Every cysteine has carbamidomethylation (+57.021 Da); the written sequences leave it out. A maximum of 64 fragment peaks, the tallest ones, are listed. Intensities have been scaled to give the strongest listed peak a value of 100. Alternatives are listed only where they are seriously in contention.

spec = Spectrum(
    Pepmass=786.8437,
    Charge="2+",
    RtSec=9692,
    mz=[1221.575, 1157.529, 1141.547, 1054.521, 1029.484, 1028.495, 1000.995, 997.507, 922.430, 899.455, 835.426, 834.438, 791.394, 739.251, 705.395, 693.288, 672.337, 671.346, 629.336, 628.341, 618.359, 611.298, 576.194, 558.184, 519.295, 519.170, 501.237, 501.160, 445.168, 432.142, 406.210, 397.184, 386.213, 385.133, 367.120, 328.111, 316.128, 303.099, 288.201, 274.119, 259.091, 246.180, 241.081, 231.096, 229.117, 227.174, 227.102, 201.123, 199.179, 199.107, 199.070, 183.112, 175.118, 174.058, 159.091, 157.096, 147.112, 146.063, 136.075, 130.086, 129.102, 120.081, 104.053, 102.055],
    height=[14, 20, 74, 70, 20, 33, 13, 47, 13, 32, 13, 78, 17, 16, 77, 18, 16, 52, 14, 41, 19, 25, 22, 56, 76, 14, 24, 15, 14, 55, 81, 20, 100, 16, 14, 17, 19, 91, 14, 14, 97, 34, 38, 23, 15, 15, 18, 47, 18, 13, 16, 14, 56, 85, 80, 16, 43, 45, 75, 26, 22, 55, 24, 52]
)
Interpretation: (ac)-MEESGYESVLCVK - highly likely
Mods: acetylation on the N-terminus; Calculated mass: 1571.6847 Da; Precursor error: -7.6 ppm; Share of listed intensity explained: 59%; Bond coverage: 12 of 12; Neutral mass: 1571.673 Da; Order not fixed by the main ion series: none
Ion assignments: 259.091 -> int EE; 303.099 -> b2; 174.058 -> b1; 406.210 -> y3; 834.438 -> y7; 705.395 -> y6; 519.295 -> y4; 136.075 -> immonium Y; 1141.547 -> y10; 1054.521 -> y9; 558.184 -> b5-H2O; 432.142 -> b3; 102.055 -> immonium E; 997.507 -> y8; 146.063 -> a1; 147.112 -> y1; 241.081 -> int EE-H2O; 246.180 -> y2; 130.086 -> y1-NH3; 104.053 -> immonium M; 231.096 -> int EE-CO; 576.194 -> b5; 129.102 -> y1-H2O; 618.359 -> y5; 739.251 -> b6; 501.160 -> b4-H2O; 274.119 -> int LC; 519.170 -> b4

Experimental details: The biological source of the sample is Homo sapiens. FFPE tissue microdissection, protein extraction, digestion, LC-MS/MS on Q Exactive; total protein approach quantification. Sample details: material: colorectal tissue, microdissected cells (FFPE); clinical group: cancer. Proteolytic enzyme: trypsin. The fragments were produced by HCD.